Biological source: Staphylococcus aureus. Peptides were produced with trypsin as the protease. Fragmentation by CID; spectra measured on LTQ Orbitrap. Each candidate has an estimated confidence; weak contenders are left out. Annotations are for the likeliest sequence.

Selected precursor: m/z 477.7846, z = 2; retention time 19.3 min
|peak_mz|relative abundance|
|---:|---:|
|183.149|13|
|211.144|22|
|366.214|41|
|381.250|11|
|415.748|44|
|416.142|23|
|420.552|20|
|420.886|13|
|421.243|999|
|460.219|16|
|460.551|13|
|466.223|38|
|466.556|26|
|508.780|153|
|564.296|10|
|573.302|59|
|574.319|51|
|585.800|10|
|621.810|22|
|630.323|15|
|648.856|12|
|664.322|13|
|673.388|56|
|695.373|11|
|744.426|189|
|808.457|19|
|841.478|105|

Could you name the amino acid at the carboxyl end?
Lysine (K).

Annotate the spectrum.
574.319 is y5; 673.388 is y6; 744.426 is y7; 841.478 is y8; 421.243 is y8^2; 211.144 is b2; 381.250 is b4; 808.457 is b8; 183.149 is a2

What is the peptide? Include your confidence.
{"IPAVQEAVK": 0.99}

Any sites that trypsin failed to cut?
No.

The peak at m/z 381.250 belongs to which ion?
That's b4 at m/z 381.250, in other words the first 4 residues (IPAV), charge 1+.

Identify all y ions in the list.
y5, y6, y7 and y8.

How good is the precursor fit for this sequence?
By calculation the m/z is 477.7846, which means an error of +0.1 ppm.